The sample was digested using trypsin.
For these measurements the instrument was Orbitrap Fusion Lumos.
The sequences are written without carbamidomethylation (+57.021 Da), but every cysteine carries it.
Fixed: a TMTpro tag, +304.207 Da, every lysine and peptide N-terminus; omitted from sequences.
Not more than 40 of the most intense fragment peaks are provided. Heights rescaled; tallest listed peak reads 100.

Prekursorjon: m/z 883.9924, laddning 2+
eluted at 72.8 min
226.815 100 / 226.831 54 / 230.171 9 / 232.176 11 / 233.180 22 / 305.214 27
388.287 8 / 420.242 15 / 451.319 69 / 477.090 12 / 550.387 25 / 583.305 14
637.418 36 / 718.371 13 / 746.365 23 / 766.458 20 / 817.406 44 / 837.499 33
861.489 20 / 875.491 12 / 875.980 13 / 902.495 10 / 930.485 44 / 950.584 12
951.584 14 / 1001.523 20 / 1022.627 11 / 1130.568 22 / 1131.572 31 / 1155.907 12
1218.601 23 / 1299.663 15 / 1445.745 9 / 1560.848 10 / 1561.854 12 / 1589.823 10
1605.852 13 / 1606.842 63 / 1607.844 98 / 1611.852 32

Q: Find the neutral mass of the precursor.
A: Applying (m/z − 1.00728) × 2 yields 1765.970 Da.

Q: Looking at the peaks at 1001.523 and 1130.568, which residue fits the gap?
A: Gap 129.045: glutamate (E), residue mass 129.043.

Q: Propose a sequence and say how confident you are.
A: S(+27.99)YYALAESVK, good, 90%

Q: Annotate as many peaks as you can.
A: 305.21 whole tag; 420.24 b1; 451.32 y1; 550.39 y2; 583.31 b2; 637.42 y3; 718.37 a3; 746.37 b3; 766.46 y4; 817.41 b4; 837.50 y5; 875.49 precursor-17(2+); 902.50 a5; 930.49 b5; 950.58 y6; 951.58 y6 iso1; 1001.52 b6; 1130.57 b7

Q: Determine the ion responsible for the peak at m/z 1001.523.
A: The peak at m/z 1001.523 is b6: the first 6 residues (SYYALA), charge 1+.

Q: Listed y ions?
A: y1, y2, y3, y4, y5 and y6.